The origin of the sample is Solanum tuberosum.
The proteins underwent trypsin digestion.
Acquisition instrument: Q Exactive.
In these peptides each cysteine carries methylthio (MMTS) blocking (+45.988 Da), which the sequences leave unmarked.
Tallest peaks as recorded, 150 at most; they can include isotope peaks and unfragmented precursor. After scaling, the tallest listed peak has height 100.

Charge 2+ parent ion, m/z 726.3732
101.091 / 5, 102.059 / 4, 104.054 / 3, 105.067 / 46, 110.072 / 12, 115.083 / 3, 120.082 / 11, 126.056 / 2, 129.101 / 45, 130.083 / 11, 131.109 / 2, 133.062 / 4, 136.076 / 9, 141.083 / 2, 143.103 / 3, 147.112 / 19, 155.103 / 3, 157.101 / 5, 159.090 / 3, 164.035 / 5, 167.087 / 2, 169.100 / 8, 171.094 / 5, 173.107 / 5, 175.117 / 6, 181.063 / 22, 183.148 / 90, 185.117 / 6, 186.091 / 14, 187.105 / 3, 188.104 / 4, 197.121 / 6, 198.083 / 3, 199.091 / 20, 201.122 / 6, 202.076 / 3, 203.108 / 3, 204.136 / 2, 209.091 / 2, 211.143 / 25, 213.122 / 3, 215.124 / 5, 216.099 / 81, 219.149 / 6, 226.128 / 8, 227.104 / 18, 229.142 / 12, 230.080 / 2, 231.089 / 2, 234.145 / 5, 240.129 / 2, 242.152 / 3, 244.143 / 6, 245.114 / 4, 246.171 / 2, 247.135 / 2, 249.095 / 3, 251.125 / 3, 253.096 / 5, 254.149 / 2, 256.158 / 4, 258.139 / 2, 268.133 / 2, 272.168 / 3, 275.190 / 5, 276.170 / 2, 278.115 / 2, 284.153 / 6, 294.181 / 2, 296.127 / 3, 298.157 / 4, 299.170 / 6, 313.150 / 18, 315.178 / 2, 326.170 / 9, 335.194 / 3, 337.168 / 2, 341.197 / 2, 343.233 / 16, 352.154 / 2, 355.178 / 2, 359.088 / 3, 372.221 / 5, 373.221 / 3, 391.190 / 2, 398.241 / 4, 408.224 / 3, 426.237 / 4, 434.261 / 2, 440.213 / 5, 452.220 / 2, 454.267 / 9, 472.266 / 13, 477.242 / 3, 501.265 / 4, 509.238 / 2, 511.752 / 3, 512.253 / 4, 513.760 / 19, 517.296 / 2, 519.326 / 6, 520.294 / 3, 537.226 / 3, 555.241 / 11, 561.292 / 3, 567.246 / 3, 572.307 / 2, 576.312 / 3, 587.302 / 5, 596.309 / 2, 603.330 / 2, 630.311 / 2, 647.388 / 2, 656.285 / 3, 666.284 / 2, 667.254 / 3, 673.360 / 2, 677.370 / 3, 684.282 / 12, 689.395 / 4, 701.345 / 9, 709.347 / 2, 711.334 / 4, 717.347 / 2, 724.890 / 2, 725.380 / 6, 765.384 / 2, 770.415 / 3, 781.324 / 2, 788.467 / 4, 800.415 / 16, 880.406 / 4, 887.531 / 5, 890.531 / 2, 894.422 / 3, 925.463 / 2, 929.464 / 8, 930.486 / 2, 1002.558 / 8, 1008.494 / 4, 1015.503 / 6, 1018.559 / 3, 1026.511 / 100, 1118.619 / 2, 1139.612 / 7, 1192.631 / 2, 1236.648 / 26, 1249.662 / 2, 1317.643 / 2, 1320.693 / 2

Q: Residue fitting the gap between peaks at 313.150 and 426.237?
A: Peak-to-peak difference 113.087; matches leucine or isoleucine (L/I), residue mass 113.084.

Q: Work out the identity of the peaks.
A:
m/z 147.112: y1
m/z 343.233: y3
m/z 587.302: y5
m/z 701.345: y6
m/z 800.415: y7
m/z 929.464: y8
m/z 1026.511: y9
m/z 513.760: y9²⁺
m/z 1139.612: y10
m/z 1236.648: y11
m/z 216.099: b2
m/z 313.150: b3
m/z 426.237: b4
m/z 129.101: y1-H2O
m/z 454.267: y4-H2O
m/z 1008.494: y9-H2O
m/z 561.292: y10-H2O²⁺
m/z 296.127: b3-NH3
m/z 408.224: b4-H2O
m/z 188.104: a2
m/z 398.241: a4
m/z 326.170: int PEV
m/z 440.213: int PEVN
m/z 555.241: int PEVND
m/z 684.282: int PEVNDE

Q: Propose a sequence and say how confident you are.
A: SQPIPEVNDEPVK - 99%

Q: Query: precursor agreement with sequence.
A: Error +1.0 ppm vs. calculated m/z 726.3725.

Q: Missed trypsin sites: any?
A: Missed cleavages: none.